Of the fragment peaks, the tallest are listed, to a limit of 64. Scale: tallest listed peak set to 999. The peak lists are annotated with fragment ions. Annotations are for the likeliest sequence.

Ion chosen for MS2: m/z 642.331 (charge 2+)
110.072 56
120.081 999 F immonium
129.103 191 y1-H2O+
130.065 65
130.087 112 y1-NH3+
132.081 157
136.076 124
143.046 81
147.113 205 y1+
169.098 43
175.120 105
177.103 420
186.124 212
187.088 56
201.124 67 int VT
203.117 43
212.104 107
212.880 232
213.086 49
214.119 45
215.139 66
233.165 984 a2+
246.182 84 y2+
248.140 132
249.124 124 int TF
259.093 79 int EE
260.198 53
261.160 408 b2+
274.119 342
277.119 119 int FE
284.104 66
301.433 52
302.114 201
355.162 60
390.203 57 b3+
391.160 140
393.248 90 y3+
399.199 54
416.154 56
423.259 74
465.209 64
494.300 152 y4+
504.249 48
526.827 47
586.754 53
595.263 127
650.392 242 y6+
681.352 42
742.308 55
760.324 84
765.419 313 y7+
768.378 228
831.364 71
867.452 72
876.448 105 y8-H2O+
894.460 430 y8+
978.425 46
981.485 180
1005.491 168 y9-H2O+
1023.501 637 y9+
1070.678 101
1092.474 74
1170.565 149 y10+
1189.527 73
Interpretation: LFEEN(+0.98)GVTFVK (near certain)
PTMs: deamidation on N5; Monoisotopic mass: 1282.6445 Da; Explained intensity: 56%; Bond coverage: 9 of 10; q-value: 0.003; Taxon: Danio rerio; Order not fixed by the main ion series: G6-V7

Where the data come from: The biological material was derived from Danio rerio. The sample: material: gastrointestinal tract. Proteins were subjected to digestion with trypsin. Instrument used: Q Exactive HF. Fragmentation used: HCD.